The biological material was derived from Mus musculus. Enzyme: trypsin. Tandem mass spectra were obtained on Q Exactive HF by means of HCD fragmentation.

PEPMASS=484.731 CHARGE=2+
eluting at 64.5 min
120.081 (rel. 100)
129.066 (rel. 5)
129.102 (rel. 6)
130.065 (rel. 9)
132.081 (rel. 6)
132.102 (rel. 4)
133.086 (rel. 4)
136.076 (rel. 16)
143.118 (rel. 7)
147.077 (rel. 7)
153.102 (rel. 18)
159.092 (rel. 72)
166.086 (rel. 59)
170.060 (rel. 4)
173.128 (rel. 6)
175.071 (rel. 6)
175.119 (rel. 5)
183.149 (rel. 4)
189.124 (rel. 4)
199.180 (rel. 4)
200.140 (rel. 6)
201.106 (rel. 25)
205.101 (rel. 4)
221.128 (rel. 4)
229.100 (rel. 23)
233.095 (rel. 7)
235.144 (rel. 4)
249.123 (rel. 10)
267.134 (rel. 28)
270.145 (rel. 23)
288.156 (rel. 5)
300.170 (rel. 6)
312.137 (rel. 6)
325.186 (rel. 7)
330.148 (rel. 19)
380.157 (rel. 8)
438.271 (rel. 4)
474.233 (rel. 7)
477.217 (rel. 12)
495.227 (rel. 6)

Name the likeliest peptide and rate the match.
1. SSLWPMTF [near certain]

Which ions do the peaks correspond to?
120.081  immonium F
159.092  immonium W
166.086  y_1
267.134  y_2
201.106  int. PM-CO
229.100  int. PM
270.145  b_3-H2O
330.148  int. PMT
477.217  y_4-H2O
249.123  y_2-H2O
147.077  a_2
233.095  int. MT
474.233  b_4
495.227  y_4
312.137  int. PMT-H2O
175.071  b_2
300.170  int. LW
288.156  b_3
205.101  int. MT-CO